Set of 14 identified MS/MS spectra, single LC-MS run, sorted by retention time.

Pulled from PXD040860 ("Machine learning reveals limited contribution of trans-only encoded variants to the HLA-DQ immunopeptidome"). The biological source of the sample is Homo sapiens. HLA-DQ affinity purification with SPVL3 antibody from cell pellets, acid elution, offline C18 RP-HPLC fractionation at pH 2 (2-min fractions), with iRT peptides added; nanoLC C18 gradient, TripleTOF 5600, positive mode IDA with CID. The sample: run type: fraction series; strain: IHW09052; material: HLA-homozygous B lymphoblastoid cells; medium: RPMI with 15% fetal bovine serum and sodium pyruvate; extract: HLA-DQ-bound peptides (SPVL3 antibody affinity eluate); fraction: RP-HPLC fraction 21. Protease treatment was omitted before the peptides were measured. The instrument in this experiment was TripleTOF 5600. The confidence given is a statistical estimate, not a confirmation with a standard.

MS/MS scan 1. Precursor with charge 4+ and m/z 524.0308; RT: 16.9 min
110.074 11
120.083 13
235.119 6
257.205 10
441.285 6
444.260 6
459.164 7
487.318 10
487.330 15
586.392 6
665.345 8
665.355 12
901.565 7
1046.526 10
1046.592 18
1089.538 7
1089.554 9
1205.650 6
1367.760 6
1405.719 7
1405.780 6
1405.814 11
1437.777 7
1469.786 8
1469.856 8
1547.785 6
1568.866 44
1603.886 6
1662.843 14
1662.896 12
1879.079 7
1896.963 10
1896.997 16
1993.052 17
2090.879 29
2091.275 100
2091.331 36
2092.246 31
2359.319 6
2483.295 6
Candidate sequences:
1. VPPHPQTAFCNSDLVIRAK - 0.90
Fragment annotation:
mz,ion
110.074,immonium H
120.083,immonium F
487.330,y4
586.392,y5
665.345,y18 3+
1437.777,y13
1547.785,y14-H2O
1662.843,y15
1896.963,y17

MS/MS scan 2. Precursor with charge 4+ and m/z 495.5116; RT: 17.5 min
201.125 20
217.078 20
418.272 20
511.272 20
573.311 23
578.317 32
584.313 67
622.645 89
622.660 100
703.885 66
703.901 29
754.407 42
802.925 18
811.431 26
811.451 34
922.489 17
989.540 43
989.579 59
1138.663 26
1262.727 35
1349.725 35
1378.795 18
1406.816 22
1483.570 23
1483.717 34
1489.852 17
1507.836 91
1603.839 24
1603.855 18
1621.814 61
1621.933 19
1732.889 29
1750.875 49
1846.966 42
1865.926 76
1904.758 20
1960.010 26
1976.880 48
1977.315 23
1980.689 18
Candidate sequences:
1. IDENTGSIKVFRSLDRE - 0.99
Fragment annotation:
mz,ion
201.125,a2
511.272,y8 2+
584.313,y15 3+
622.645,y16 3+
703.885,y12 2+
754.407,y13 2+
802.925,y14-NH3 2+
811.431,y14 2+
922.489,y7
1262.727,y10
1349.725,y11
1507.836,y13
1603.855,y14-H2O
1732.889,y15-H2O
1750.875,y15
1865.926,y16

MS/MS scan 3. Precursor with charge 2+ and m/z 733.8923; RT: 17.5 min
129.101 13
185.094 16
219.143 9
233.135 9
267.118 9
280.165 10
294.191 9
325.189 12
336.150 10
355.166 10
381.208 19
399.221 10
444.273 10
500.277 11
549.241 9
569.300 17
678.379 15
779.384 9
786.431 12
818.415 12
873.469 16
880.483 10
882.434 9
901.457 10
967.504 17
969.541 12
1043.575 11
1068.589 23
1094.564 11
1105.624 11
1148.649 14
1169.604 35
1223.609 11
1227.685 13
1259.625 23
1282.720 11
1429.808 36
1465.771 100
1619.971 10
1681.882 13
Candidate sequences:
1. SPITTSTTKITM[Oxidation]LG - 0.90
Fragment annotation:
mz,ion
185.094,b2
280.165,b3-H2O
381.208,b4-H2O
399.221,b4
500.277,b5
569.300,b6-H2O
678.379,y6
880.483,y8
967.504,y9
1169.604,y11

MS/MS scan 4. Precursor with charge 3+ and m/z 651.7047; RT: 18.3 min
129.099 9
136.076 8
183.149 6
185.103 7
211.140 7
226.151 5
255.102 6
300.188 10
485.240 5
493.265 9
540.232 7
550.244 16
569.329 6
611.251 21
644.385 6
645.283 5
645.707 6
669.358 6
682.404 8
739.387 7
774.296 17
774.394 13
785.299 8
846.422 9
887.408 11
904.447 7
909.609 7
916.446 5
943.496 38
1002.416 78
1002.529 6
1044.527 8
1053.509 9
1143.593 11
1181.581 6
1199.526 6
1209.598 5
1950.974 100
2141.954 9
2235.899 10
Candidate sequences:
1. TPKLEIKVTPSDAIVREG - 0.90
Fragment annotation:
mz,ion
569.329,b5
644.385,y6
645.707,prec-H2O 3+
682.404,b6
846.422,y8
943.496,y9
1044.527,y10
1143.593,y11

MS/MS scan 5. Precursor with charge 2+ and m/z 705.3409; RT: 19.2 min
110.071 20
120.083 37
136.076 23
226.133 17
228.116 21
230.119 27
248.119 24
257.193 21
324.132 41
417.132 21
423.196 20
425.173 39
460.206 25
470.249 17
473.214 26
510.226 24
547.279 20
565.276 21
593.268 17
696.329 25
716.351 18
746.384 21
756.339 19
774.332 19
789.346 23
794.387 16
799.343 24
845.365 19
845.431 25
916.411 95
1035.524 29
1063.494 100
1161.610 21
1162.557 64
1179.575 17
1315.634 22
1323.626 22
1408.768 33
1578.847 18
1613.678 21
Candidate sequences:
1. ADHVSTYAAFVQT - 0.99
Fragment annotation:
mz,ion
110.071,immonium H
120.083,immonium F
136.076,immonium Y
248.119,y2
324.132,b3
423.196,b4
510.226,b5
547.279,y5-H2O
593.268,b6-H2O
696.329,prec-H2O 2+
756.339,b7-H2O
774.332,b7
845.365,b8
916.411,b9
1063.494,b10
1162.557,b11

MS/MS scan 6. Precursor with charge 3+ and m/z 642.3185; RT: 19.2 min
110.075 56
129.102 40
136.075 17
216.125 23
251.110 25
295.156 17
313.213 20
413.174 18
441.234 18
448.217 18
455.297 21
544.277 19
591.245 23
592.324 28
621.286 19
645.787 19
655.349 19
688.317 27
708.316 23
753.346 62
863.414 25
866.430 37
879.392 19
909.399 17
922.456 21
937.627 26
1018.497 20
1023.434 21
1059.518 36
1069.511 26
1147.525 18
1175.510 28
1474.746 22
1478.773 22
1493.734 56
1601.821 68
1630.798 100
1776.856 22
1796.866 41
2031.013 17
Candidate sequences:
1. KVLDYDTSHIYTGHIY - 0.90
Fragment annotation:
mz,ion
136.075,immonium Y
866.430,y7
922.456,b8
1059.518,b9
1493.734,b13
1630.798,b14
1796.866,y15

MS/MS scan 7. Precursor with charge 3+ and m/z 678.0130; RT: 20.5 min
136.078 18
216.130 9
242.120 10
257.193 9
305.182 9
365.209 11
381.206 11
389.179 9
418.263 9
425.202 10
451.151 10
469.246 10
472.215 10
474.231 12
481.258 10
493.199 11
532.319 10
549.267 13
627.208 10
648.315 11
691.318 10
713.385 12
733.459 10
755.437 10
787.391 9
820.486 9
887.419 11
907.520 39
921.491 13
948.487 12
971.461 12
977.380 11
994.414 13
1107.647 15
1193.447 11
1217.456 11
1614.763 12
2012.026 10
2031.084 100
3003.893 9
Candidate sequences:
1. QDSKDSTYSLSSTLTLSKA - 0.90
Fragment annotation:
mz,ion
136.078,immonium Y
305.182,y3
418.263,y4
733.459,y7
787.391,y15 2+
820.486,y8
907.520,y9
994.414,b9-H2O
1107.647,y11
1614.763,b15

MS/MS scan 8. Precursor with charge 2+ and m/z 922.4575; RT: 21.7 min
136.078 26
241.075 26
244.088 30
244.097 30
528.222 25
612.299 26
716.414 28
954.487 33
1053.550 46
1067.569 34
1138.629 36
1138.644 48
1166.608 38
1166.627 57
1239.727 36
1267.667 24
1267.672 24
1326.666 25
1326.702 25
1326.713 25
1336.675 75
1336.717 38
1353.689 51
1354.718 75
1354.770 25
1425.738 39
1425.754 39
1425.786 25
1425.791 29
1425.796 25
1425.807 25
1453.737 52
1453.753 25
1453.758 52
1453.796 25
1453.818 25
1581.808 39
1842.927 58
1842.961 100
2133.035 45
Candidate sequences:
1. LPTFTRTSYVTSVEEN - 0.90
Fragment annotation:
mz,ion
136.078,immonium Y
244.097,y2-H2O
716.414,b6
1067.569,b9
1138.629,a10
1166.627,b10
1267.667,b11
1326.713,a12
1336.675,b12-H2O
1354.718,b12
1425.786,a13
1453.758,b13

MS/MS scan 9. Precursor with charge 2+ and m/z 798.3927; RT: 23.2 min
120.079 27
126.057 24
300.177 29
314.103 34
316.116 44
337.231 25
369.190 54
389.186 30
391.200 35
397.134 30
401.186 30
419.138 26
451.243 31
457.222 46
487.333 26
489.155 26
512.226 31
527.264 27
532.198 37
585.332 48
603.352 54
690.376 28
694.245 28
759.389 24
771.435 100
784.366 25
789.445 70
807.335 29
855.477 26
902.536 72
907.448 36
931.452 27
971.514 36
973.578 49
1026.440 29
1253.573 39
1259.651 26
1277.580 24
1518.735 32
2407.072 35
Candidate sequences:
1. VFDKLSVIAEDSESG - 0.90
Fragment annotation:
mz,ion
120.079,immonium F
316.116,internal AED
391.200,internal FDK
419.138,internal DSES
585.332,b5-H2O
603.352,b5
690.376,b6
694.245,y7
771.435,b7-H2O
789.445,b7
807.335,y8
902.536,b8
973.578,b9

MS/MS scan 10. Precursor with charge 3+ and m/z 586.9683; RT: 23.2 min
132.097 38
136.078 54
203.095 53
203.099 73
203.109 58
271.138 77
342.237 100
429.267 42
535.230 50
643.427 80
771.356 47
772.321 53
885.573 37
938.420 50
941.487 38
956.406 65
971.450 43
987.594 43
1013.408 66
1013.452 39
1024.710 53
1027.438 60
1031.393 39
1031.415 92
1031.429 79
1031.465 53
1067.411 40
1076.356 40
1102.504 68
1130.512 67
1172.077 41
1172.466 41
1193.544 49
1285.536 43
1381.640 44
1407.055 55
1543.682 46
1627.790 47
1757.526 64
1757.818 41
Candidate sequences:
1. RNDQEETTGVVSTPLI - 0.90
Fragment annotation:
mz,ion
136.078,b2 2+
342.237,y3
772.321,b6
956.406,b8-H2O
1013.408,b9-H2O
1031.429,b9
1102.504,a10
1130.512,b10
1627.790,b15

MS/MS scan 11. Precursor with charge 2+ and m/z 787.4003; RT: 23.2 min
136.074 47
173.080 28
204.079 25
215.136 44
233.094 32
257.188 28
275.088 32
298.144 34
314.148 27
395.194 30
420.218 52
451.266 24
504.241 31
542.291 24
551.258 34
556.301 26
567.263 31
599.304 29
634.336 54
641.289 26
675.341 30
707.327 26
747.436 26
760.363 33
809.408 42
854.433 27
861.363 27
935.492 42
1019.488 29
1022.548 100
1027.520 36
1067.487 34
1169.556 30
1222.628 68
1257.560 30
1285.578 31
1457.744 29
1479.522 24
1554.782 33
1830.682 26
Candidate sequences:
1. STYSLSSTLTLSKAD - 0.90
Fragment annotation:
mz,ion
136.074,immonium Y
634.336,y6
747.436,y7
935.492,y9
1022.548,y10

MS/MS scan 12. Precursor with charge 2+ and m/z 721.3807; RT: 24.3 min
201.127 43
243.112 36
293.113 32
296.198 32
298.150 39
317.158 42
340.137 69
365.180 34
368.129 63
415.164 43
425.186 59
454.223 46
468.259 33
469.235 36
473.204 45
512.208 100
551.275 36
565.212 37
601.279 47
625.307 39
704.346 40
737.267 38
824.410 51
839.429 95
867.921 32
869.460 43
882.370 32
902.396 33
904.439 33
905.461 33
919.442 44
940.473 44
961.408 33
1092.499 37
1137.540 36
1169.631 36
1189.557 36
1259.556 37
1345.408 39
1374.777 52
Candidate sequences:
1. ISITSTTLLPHSGD - 0.90
Fragment annotation:
mz,ion
201.127,b2
296.198,b3-H2O
415.164,y4
512.208,y5
839.429,y8
940.473,y9

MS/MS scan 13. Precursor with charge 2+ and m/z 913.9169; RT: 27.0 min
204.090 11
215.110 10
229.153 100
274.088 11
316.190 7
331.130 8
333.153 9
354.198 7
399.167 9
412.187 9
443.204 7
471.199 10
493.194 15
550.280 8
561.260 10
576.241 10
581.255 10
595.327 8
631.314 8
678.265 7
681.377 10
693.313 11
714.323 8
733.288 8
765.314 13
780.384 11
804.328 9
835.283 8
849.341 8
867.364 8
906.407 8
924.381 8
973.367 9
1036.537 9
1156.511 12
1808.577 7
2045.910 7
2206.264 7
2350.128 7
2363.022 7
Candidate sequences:
1. DVIDYSSSGVSTNDASPL - 0.90
Fragment annotation:
mz,ion
229.153,y2
316.190,y3
443.204,b4
693.313,b6
849.341,b8-H2O
867.364,b8
924.381,b9

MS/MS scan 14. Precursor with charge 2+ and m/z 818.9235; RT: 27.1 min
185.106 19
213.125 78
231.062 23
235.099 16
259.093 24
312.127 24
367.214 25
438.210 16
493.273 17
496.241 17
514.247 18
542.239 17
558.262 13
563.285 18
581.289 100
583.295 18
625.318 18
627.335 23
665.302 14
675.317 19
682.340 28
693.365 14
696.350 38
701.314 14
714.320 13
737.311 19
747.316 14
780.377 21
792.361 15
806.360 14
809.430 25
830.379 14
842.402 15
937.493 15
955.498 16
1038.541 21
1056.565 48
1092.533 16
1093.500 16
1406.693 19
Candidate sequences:
1. ALEEALSIQTPPSSPP - 0.90
Fragment annotation:
mz,ion
213.125,y2
259.093,internal EE
496.241,b5-H2O
514.247,b5
563.285,y6-H2O
581.289,y6
627.335,b6
682.340,y7
696.350,b7-H2O
809.430,b8-H2O
937.493,b9-H2O
955.498,b9
1038.541,b10-H2O
1056.565,b10
1406.693,b14-H2O